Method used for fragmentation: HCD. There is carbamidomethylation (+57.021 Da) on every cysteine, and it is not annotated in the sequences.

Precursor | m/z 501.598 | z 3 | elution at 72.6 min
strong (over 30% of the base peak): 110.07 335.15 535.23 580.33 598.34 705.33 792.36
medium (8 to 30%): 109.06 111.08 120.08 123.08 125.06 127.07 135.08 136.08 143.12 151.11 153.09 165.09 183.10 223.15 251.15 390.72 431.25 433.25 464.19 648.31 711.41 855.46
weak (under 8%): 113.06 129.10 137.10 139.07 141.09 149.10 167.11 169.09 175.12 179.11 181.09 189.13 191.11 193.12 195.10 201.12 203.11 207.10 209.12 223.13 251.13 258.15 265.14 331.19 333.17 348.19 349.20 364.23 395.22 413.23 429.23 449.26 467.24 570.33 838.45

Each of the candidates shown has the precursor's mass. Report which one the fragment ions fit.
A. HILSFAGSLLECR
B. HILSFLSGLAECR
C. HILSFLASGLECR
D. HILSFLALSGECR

B
In terms of matched b and y ions, the counts are 6 for A, 12 for B, 8 for C and 8 for D.

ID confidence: confident, 99%
Assigned peaks:
m/z 175.12: y1+
m/z 335.15: y2+
m/z 464.19: y3+
m/z 535.23: y4+
m/z 648.31: y5+
m/z 705.33: y6+
m/z 792.36: y7+
m/z 251.15: b2+
m/z 364.23: b3+
m/z 598.34: b5+
m/z 711.41: b6+
m/z 855.46: b8+
m/z 433.25: b4-H2O+
m/z 580.33: b5-H2O+
m/z 390.72: b7-H2O++
m/z 223.15: a2+
m/z 570.33: a5+
m/z 201.12: internal LS
m/z 258.15: internal LSG
m/z 348.19: internal LSF
m/z 110.07: Imm-H
m/z 120.08: Imm-F